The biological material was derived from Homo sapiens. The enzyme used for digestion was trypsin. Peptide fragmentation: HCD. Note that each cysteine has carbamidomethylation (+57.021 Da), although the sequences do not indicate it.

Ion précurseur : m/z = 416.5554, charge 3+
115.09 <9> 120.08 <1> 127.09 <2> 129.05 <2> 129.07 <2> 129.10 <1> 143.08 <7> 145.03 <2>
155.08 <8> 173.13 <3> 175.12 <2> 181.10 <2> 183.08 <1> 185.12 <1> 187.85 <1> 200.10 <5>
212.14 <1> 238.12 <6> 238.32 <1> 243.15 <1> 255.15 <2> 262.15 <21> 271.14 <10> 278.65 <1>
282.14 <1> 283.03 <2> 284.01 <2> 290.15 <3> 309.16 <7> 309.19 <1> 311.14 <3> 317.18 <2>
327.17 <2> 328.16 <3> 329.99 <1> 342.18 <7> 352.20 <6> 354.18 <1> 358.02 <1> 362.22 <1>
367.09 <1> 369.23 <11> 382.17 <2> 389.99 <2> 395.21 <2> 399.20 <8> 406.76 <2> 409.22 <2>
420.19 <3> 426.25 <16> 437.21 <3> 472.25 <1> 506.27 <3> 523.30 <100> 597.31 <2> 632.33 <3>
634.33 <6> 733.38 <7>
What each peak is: {"523.30": "y5", "262.15": "y5^2+", "426.25": "y4", "369.23": "y3", "271.14": "b3", "115.09": "a2", "155.08": "internal-GP", "399.20": "b5", "342.18": "b4", "143.08": "b2", "309.16": "internal-PTQ-18", "352.20": "y3-17", "634.33": "y6-17", "200.10": "internal-AQ", "328.16": "internal-AQAG", "506.27": "y5-17", "175.12": "y1", "127.09": "internal-GP-28", "327.17": "internal-PTQ", "597.31": "b7", "129.07": "internal-AG", "409.22": "y4-17", "382.17": "b5-17", "255.15": "y2-17", "243.15": "a3", "354.18": "internal-QAGP", "185.12": "y3^2+"}
Candidate: AAQAGPTQPGPPR
ID confidence: high
Formula: C53H86N18O17 | Theoretical neutral mass: 1246.6418 Da | Precursor error: +2.0 ppm | Measured neutral mass: 1246.644 Da | Residues whose order the peaks leave open: P6-T7